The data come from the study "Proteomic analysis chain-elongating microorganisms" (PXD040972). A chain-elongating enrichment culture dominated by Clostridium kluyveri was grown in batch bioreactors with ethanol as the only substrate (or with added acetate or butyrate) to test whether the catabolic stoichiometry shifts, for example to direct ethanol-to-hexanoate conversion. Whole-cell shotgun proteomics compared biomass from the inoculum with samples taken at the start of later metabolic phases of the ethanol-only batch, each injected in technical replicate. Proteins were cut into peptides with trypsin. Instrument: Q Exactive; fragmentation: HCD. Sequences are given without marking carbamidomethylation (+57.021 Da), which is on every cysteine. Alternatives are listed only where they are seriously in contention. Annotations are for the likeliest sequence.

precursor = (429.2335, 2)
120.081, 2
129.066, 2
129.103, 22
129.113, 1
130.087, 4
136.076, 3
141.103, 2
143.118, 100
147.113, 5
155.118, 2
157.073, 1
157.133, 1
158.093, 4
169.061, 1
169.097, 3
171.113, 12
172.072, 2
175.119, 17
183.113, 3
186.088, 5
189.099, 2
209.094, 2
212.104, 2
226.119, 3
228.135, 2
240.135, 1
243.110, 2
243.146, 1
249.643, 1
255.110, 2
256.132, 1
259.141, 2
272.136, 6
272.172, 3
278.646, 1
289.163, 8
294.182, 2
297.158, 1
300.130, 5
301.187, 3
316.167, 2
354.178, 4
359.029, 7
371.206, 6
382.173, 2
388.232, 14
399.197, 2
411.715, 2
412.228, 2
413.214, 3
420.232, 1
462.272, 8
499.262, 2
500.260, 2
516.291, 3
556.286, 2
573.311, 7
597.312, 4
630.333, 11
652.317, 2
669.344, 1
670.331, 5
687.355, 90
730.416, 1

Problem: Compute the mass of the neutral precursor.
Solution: Computed: 856.452 Da. Method: (m/z − 1.00728) × 2.

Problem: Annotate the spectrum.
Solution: 175.119 y(1) | 289.163 y(2) | 388.232 y(3) | 516.291 y(4) | 573.311 y(5) | 630.333 y(6) | 687.355 y(7) | 171.113 b(2) | 228.135 b(3) | 158.093 y(1)-17 | 272.136 y(2)-17 | 371.206 y(3)-17 | 499.262 y(4)-17 | 556.286 y(5)-17 | 278.646 y(5)-17^2 | 670.331 y(7)-17 | 143.118 a(2) | 420.232 parent-18^2 | 172.072 GGG internal | 186.088 GQ internal | 243.110 GGQ internal | 300.130 GGGQ internal | 399.197 GQVN internal | 129.113 R immonium

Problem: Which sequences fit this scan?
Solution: GIGGGQVNR
Certainty: 99%
Also possible: nothing close

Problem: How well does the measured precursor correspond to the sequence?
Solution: The error is +1.1 ppm, given a calculated m/z of 429.2330.

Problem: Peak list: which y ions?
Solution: y1, y2, y3, y4, y5, y6 and y7.

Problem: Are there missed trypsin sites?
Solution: No missed cleavages.

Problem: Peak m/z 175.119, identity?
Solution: m/z 175.119 is y(1): the last residue (R), charge 1+.